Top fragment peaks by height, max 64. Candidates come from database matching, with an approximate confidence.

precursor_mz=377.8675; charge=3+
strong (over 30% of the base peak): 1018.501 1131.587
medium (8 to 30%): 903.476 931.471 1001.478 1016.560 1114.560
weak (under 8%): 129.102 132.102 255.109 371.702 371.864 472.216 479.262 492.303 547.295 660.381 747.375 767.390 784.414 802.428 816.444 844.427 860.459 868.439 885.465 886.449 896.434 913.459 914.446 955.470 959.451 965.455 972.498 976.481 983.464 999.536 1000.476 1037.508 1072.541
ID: DRAERRESL (confidence 0.99)
Chemical formula: C44H78N18O17
Error: +1.3 ppm
Explained intensity: 35%
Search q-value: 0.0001
Protein match: Microtubule-associated serine/threonine-protein kinase 2 (MAST2, Q6P0Q8)
Residues: 1484-1492
Annotation:
m/z 132.102: y1
m/z 255.109: b2-NH3
m/z 371.864: prec-H2O+++
m/z 472.216: b4
m/z 660.381: y5
m/z 767.390: b6-NH3
m/z 784.414: b6
m/z 860.459: y7
m/z 885.465: a7
m/z 896.434: b7-NH3
m/z 913.459: b7
m/z 983.464: b8-NH3
m/z 999.536: y8-NH3
m/z 1016.560: y8
m/z 1131.587: prec

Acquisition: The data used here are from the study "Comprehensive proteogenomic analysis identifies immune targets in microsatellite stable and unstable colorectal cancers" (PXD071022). The sample originates from Homo sapiens. Sample conditions: material: primary tumor tissue (colon); clinical group: colorectal adenocarcinoma; extract: HLA class I peptides (W6/32 immunoprecipitation). Note that the peptides were measured with no protease digestion. Tandem mass spectra were obtained on Orbitrap Ascend.